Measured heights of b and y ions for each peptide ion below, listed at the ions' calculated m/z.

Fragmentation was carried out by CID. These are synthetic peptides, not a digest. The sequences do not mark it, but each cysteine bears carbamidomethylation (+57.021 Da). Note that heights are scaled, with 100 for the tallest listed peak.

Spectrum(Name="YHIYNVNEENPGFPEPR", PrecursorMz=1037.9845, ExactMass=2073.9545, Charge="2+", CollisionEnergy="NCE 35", ions=[(301.130,13,"b2"),(414.214,29,"b3"),(498.267,48,"y4"),(577.277,9,"b4"),(645.336,11,"y5"),(691.320,9,"b5"),(692.828,4,"y12(2+)"),(702.357,7,"y6"),(790.388,34,"b6"),(799.410,100,"y7"),(837.881,1,"b14(2+)"),(887.923,3,"y15(2+)"),(904.431,9,"b7"),(913.453,33,"y8"),(956.453,10,"y16(2+)"),(1042.495,2,"y9"),(1162.516,22,"b9"),(1171.538,13,"y10"),(1276.559,64,"b10"),(1285.581,57,"y11"),(1373.612,5,"b11"),(1384.649,17,"y12"),(1430.634,8,"b12"),(1498.692,31,"y13"),(1577.702,44,"b13"),(1661.755,44,"y14"),(1674.755,1,"b14"),(1774.839,25,"y15"),(1803.797,12,"b15")])

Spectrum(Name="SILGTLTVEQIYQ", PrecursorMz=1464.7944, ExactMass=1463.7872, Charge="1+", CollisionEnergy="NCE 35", ions=[(551.282,3,"y4"),(585.361,3,"b6"),(680.325,5,"y5"),(686.408,1,"b7"),(779.393,5,"y6"),(785.477,6,"b8"),(880.441,8,"y7"),(914.519,8,"b9"),(993.525,4,"y8"),(1042.578,29,"b10"),(1094.573,3,"y9"),(1151.594,6,"y10"),(1155.662,100,"b11"),(1264.678,19,"y11"),(1318.725,31,"b12")])

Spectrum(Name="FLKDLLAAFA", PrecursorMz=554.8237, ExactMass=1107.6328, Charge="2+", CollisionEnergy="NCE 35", ions=[(237.123,33,"y2"),(261.160,3,"b2"),(308.160,8,"y3"),(379.198,10,"y4"),(389.255,7,"b3"),(401.247,2,"b7(2+)"),(436.766,22,"b8(2+)"),(492.282,6,"y5"),(504.282,3,"b4"),(510.300,70,"b9(2+)"),(617.366,7,"b5"),(720.393,2,"y7"),(730.450,24,"b6"),(801.487,26,"b7"),(848.488,13,"y8"),(872.524,100,"b8")])